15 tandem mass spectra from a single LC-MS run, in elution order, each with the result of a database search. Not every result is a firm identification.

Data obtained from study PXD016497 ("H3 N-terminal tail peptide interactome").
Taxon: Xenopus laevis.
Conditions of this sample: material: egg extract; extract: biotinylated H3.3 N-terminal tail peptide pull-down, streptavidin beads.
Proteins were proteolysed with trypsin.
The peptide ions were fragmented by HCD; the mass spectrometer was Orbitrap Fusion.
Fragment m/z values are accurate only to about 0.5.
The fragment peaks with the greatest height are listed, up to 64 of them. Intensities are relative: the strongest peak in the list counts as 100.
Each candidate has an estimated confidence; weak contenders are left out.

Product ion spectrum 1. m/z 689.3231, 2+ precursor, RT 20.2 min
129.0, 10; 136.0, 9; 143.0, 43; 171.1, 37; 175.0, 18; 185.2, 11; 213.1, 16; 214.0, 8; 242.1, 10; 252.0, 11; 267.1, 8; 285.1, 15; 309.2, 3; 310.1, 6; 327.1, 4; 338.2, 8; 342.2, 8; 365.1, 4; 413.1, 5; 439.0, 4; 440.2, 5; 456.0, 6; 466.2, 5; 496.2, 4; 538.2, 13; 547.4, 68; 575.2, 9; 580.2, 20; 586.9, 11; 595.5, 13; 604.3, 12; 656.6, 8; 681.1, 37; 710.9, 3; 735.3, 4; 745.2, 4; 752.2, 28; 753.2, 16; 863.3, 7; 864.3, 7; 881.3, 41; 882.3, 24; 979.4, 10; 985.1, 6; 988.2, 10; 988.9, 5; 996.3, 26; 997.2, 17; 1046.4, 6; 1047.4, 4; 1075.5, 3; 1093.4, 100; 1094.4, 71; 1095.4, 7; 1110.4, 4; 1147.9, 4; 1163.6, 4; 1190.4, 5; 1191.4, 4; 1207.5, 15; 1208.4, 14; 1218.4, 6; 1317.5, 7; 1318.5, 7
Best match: AVNPDEATNQYR [99%]
Peaks accounted for: y1 (175.0), y2 (338.2), y3 (466.2), y4 (580.2), y5 (681.1), y6 (752.2), y7 (881.3), y8 (996.3), y9 (1093.4), y9^2+ (547.4), y10 (1207.5), y10^2+ (604.3), b2 (171.1), b3 (285.1), y6-17 (735.3), y7-18 (863.3), y8-17 (979.4), y9-18 (1075.5), y9-18^2+ (538.2), y10-17 (1190.4), b3-18 (267.1), b4-17 (365.1), a2 (143.0), imm Y (136.0), y6 13C (753.2), y7 13C (882.3), y8 13C (997.2), y9 13C (1094.4), y10-17 13C (1191.4), y10 13C (1208.4)

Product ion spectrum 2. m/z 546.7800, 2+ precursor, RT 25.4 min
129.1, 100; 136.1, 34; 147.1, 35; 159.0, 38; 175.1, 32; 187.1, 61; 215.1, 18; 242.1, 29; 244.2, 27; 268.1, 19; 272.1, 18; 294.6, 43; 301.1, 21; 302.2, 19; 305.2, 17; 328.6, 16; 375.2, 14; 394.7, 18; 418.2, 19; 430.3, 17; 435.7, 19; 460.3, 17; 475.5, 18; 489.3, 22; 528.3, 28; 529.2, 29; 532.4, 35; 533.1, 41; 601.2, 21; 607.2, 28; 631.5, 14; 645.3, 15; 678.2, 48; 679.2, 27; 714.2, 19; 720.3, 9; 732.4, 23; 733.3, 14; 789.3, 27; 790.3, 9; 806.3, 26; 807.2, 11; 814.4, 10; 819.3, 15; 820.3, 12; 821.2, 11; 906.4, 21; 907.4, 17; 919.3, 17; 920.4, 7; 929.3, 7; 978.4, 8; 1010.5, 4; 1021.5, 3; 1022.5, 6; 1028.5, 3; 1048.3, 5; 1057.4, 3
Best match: ADSSSLNLTGK [99%]
Peaks accounted for: y1 (147.1), y3 (305.2), y4 (418.2), y5 (532.4), y6 (645.3), y7 (732.4), y8 (819.3), y9 (906.4), y10 (1021.5), b2 (187.1), y1-18 (129.1), b10-17 (929.3), a2 (159.0), y7 13C (733.3)

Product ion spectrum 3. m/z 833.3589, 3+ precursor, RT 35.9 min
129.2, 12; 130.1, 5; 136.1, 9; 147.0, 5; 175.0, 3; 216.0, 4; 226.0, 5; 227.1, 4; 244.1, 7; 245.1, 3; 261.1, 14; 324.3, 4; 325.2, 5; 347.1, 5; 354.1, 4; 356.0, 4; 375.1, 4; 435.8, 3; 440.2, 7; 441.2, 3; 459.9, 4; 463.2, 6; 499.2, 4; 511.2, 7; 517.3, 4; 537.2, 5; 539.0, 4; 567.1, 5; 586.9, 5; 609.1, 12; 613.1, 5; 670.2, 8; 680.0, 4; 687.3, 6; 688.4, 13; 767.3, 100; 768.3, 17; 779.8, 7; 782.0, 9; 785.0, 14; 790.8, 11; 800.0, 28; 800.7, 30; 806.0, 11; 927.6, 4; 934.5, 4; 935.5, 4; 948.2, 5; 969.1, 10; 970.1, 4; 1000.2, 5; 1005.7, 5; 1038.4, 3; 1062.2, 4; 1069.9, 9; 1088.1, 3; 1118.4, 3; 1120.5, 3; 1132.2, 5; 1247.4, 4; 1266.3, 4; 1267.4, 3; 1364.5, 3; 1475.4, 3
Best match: QSSHFQTSQSAASESNDGGCERGK [70%]
Peaks accounted for: y1 (147.0), y6^2+ (325.2), y9 (935.5), y23^3+ (790.8), b2 (216.0), b4 (440.2), b10 (1118.4), b15^2+ (782.0), b21^2+ (1069.9), y1-18 (129.2), y7-18 (688.4), b23^3+ or y23-18^3+ (785.0)

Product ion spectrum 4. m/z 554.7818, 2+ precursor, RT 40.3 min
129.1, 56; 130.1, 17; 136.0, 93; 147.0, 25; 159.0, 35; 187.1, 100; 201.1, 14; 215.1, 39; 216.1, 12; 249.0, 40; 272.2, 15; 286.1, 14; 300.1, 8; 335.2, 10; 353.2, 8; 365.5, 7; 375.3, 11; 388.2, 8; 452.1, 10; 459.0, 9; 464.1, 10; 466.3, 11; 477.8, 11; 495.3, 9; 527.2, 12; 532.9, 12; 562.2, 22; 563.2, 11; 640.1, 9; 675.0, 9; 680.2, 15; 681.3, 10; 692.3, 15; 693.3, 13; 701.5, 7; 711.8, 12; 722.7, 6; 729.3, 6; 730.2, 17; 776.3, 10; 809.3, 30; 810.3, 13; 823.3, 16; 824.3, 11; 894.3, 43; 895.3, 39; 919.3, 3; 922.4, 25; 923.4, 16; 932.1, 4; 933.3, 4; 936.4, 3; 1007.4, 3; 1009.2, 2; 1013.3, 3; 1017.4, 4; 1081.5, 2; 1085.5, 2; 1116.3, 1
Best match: TLAMLDETSK [98%]
Peaks accounted for: y1 (147.0), y3 (335.2), y4 (464.1), y6 (692.3), y7 (823.3), y8 (894.3), y9 (1007.4), b2 (215.1), b3 (286.1), y1-18 (129.1), y5-17 (562.2), a2 (187.1), y7 13C (824.3)

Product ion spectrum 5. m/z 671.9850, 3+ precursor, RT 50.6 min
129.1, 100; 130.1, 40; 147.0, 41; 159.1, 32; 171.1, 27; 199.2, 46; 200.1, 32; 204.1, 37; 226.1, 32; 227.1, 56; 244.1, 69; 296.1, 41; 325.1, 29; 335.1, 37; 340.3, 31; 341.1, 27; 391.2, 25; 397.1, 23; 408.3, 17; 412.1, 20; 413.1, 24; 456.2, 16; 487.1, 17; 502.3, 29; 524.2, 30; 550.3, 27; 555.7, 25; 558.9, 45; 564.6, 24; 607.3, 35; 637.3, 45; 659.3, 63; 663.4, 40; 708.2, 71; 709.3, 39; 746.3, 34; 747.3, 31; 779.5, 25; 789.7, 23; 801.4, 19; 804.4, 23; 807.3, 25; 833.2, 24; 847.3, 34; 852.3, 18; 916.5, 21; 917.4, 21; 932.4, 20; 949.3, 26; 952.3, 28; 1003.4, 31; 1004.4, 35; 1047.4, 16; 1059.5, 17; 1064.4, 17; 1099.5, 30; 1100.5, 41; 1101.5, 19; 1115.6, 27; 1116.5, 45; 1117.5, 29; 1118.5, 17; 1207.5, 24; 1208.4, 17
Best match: AHSPMIAVGSDDSSPNIMGK [99%]
Peaks accounted for: y1 (147.0), y2 (204.1), y3 (335.1), y6 (659.3), y7 (746.3), y8 (833.2), y12 (1207.5), b3 (296.1), b5 (524.2), b6 (637.3), b7 (708.2), b8 (807.3), y1-18 (129.1), b7 13C (709.3), y12 13C (1208.4)

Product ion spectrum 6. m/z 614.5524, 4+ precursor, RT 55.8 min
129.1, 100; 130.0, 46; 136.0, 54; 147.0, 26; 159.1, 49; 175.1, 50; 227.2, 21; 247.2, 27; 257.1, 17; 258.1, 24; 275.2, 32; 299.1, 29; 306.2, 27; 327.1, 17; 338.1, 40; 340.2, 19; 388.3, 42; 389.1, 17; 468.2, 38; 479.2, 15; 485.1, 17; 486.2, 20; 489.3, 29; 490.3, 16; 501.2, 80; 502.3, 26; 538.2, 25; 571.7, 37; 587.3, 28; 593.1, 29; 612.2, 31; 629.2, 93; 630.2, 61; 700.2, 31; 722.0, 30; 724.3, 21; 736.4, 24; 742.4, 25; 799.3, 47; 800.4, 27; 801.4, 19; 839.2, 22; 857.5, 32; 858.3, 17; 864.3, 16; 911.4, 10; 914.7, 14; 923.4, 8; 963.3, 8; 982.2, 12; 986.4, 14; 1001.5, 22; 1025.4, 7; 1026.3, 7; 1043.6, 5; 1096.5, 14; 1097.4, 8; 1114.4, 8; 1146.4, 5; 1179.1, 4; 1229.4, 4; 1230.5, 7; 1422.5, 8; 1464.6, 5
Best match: KYYYFVKPHDEWGLQYYR [99%]
Peaks accounted for: y1 (175.1), y2 (338.1), y3 (501.2), y4 (629.2), y5 (742.4), y6 (799.3), y8 (1114.4), y9 (1229.4), y16^3+ (722.0), b2^2+ (147.0), b6 (864.3), b13^2+ (857.5), y5-18 (724.3), y8-18 (1096.5), imm Y (136.0), imm W (159.1), y3 13C (502.3), y6 13C (800.4)

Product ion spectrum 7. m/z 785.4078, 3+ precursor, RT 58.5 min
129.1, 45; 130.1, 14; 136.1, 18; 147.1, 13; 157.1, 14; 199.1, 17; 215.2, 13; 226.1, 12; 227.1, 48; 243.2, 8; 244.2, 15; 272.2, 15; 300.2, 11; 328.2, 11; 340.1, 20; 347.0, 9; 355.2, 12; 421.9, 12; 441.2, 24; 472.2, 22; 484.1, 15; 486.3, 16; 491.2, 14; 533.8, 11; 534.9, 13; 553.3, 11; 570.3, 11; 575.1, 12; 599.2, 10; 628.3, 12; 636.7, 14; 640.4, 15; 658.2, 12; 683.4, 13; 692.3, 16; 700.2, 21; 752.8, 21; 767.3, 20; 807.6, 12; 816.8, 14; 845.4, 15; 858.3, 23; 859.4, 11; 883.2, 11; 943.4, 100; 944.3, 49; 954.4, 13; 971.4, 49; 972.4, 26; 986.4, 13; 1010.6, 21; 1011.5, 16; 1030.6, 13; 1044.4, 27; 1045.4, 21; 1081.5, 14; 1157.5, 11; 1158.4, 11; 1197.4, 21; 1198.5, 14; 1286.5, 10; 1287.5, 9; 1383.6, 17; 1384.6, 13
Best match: KQALESSNLPEITPEEQLAEK [99%]
Peaks accounted for: y1 (147.1), y3 (347.0), y8 (943.4), y8^2+ (472.2), y9 (1044.4), y10 (1157.5), y11 (1286.5), y12 (1383.6), y12^2+ (692.3), b3 (328.2), b4 (441.2), b8 (858.3), b9 (971.4), b9^2+ (486.3), b10^2+ (534.9), b11^2+ (599.2), y12-18^2+ (683.4), b9-17 (954.4), a3 (300.2), b2^2+ or y1-18 (129.1), b8 13C (859.4), y8 13C (944.3), b9 13C (972.4), y9 13C (1045.4), y11 13C (1287.5), y12 13C (1384.6)

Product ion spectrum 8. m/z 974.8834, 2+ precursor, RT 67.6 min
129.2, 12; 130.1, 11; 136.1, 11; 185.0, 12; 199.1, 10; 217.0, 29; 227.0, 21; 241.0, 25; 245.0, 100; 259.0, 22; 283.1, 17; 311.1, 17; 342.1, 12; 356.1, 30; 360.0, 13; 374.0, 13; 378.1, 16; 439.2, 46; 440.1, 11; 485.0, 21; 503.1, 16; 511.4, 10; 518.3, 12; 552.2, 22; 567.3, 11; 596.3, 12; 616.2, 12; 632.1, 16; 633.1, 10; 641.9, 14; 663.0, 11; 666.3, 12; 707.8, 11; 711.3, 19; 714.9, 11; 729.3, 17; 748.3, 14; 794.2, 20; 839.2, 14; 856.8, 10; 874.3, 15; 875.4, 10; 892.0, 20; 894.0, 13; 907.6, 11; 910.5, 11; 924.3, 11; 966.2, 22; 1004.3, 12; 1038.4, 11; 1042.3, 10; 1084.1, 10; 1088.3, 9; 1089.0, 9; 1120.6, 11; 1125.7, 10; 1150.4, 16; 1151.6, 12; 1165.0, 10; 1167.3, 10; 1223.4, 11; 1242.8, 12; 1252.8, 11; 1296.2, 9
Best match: unassigned

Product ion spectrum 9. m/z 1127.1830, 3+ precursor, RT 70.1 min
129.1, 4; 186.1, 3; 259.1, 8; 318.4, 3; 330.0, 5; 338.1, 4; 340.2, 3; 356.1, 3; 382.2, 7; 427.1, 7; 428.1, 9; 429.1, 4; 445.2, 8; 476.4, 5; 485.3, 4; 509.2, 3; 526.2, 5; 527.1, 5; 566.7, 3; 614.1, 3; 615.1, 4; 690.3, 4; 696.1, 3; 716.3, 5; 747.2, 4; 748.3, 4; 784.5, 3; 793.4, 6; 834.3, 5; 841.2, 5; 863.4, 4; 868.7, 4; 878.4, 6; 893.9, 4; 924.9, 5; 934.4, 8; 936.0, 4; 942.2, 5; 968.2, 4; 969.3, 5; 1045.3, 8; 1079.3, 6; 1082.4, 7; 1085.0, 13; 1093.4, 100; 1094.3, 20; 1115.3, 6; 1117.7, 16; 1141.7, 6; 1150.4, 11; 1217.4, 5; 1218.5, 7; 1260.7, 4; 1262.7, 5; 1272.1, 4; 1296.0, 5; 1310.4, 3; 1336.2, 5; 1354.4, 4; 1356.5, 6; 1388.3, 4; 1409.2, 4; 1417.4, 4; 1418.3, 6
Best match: no peptide assigned

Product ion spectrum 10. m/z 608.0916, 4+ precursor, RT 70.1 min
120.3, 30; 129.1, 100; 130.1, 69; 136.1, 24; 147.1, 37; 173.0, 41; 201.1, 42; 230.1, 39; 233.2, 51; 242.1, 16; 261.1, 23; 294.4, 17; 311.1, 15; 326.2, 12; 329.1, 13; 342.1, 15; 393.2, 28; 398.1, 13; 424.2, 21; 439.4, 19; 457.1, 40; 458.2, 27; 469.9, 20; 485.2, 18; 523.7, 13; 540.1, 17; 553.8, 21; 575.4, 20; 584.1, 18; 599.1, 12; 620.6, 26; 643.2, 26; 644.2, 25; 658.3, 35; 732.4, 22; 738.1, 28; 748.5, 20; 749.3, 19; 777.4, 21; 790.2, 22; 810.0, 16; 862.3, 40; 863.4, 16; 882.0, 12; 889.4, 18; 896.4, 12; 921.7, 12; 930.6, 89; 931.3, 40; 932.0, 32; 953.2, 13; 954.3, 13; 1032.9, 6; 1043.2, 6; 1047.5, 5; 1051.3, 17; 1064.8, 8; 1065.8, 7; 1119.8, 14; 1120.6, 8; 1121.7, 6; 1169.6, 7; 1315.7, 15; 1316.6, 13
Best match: VTQLKPGENFPVEKDAGILFVK [99%]
Peaks accounted for: y1 (147.1), y3 (393.2), y8 (862.3), y10 (1119.8), y12 (1315.7), y12^2+ (658.3), y12^3+ (439.4), y13^2+ (732.4), y16^2+ (882.0), y17^2+ (930.6), y19^2+ (1051.3), y21^3+ (777.4), b2 (201.1), b3 (329.1), y1-18 (129.1), y17-18^2+ (921.7), b3-18 (311.1), b4-18 (424.2), a2 (173.0), imm F (120.3), y8 13C (863.4), y12 13C (1316.6)

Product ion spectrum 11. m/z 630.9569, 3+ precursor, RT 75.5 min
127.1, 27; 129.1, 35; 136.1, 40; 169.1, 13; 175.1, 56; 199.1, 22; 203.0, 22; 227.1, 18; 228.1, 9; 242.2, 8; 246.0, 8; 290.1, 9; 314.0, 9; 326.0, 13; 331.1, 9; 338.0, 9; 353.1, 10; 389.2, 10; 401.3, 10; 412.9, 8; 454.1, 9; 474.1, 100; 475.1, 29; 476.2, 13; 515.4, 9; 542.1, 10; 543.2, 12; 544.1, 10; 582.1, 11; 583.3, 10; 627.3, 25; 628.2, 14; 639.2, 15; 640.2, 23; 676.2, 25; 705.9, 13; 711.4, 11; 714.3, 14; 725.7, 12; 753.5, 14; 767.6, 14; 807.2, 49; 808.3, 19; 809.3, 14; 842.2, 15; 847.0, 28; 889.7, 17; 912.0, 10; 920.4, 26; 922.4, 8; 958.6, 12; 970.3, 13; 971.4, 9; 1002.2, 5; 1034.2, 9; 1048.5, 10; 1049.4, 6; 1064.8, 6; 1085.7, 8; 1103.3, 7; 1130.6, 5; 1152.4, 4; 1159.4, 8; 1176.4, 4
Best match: unknown

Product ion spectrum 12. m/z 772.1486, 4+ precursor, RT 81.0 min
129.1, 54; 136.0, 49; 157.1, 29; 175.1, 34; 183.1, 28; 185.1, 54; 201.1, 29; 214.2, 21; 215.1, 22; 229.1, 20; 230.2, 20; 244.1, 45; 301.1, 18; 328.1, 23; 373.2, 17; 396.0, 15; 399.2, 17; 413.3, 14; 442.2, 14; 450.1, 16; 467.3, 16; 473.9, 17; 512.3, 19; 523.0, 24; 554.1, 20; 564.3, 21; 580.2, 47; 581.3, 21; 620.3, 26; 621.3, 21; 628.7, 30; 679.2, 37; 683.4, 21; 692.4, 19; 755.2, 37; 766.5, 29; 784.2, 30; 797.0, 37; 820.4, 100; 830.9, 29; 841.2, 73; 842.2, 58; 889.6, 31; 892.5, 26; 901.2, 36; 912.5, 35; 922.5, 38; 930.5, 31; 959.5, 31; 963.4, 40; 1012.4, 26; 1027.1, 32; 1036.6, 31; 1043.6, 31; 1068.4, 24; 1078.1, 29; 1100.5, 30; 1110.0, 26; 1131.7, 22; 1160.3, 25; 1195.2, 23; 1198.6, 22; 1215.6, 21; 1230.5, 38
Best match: no reliable match

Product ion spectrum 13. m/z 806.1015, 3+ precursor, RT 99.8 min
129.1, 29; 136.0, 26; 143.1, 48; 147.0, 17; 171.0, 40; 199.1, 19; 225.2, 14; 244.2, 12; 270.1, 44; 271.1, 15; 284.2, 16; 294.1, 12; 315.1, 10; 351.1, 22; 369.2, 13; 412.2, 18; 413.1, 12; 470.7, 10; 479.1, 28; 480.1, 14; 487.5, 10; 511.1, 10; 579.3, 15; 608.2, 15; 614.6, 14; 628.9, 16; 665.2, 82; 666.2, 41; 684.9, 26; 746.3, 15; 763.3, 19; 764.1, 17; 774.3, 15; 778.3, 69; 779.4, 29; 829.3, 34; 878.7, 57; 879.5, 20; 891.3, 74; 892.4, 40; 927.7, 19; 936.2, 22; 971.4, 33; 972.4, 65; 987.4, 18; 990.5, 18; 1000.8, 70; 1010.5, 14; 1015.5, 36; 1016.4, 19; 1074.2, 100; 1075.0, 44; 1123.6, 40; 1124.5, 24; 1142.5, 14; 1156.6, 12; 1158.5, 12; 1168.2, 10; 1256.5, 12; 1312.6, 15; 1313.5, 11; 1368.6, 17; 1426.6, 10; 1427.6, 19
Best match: GIVFEDVRVPAENVLIGEGAGFK [99%]
Peaks accounted for: y1 (147.0), y2 (294.1), y3 (351.1), y5 (479.1), y6 (608.2), y7 (665.2), y8 (778.3), y9 (891.3), y10 (990.5), y16^2+ (829.3), y17^2+ (878.7), y18^2+ (936.2), y19^2+ (1000.8), y20^2+ (1074.2), y21^2+ (1123.6), b2 (171.0), b3 (270.1), b9 (1015.5), b12 (1312.6), b13 (1426.6), b14^2+ (763.3), y1-18 (129.1), y10-18 (972.4), a2 (143.1), y7 13C (666.2), y8 13C (779.4), y9 13C (892.4), b9 13C (1016.4), b12 13C (1313.5)

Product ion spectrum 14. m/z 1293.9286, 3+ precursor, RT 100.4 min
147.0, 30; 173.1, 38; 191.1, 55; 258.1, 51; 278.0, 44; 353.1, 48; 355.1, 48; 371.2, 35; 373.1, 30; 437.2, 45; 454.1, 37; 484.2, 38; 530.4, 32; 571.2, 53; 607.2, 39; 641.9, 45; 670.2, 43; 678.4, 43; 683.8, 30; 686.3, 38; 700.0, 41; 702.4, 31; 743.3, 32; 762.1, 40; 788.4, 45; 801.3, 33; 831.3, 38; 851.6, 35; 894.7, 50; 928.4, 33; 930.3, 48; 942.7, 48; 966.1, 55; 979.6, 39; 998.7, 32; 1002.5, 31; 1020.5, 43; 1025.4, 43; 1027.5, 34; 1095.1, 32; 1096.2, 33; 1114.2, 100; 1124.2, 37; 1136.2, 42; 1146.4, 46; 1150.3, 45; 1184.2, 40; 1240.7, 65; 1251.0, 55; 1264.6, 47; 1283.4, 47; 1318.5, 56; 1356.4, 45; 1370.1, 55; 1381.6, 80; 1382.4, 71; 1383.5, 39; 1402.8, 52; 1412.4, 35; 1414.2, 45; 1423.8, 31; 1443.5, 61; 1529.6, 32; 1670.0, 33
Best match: unidentified

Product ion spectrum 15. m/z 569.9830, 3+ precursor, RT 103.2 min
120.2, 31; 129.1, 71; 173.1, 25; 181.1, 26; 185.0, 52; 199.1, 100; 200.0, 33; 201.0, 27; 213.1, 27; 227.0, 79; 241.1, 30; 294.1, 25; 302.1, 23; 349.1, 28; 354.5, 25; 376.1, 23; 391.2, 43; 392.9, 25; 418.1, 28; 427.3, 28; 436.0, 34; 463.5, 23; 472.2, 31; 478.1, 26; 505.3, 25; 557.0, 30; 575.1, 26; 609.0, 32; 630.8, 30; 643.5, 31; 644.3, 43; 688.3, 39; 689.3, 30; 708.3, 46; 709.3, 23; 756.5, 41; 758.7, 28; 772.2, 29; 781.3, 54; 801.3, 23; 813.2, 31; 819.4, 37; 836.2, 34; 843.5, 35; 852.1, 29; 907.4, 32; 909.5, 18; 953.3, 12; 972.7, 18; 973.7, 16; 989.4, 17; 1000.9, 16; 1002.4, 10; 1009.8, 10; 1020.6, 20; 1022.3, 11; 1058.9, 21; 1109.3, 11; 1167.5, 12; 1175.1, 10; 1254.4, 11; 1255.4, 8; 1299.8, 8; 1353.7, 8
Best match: ILLSNFLAQTEALM(+15.99)K [99%]
Peaks accounted for: y2 (294.1), y4 (478.1), y6 (708.3), y6^2+ (354.5), y7 (836.2), y8 (907.4), y9 (1020.6), y10 (1167.5), b2 (227.0), b4 (427.3), b6 (688.3), b7 (801.3), b14^2+ (781.3), y1-18 (129.1), a2 (199.1), imm F (120.2), y6 13C (709.3)